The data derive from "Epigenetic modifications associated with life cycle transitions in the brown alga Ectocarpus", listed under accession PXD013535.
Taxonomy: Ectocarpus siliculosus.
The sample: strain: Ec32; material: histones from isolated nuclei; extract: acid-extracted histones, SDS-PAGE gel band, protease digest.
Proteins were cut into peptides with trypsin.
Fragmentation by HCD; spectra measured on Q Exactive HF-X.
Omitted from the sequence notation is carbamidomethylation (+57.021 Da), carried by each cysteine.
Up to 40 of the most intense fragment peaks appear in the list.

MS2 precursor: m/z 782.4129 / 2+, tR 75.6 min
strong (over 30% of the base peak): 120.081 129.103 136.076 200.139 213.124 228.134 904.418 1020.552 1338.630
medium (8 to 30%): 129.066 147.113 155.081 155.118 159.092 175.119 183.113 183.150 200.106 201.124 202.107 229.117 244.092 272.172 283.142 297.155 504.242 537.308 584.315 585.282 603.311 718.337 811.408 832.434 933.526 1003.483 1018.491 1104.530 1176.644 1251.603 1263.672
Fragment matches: y1 at 147.113, y5 at 537.308, y8 at 933.526, y9 at 1020.552, y11 at 1176.644, y12 at 1263.672, b2 at 129.066, b3 at 200.106, y1-H2O at 129.103, y2-H2O at 200.139, y2-NH3 at 201.124, b4-H2O at 283.142, F immonium at 120.081, W immonium at 159.092
Proposed peptide: GAATSGVSPLWTAFAK
Assignment confidence: 99%
Other contenders: none in contention
Modified residues: none
Calculated monoisotopic mass: 1562.8093 Da
Explained intensity: 40%
Bond coverage: 8 of 15
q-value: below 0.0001
From protein: Uncharacterized protein (Esi_0122_0034, D7FIL8)
Organism: Ectocarpus siliculosus
Observed mass: 1562.811 Da
Residues whose order the peaks leave open: G1-A2, G6-V7, P9-W11, T12-A15
Apparently also in the isolation window: NISFTVWDVGGQDK (2+), giving b2 at 228.134, y5 at 504.242, y6 at 603.311, y7 at 718.337, y8 at 904.418, y9 at 1003.483, y10 at 1104.530, y11 at 1251.603, y12 at 1338.630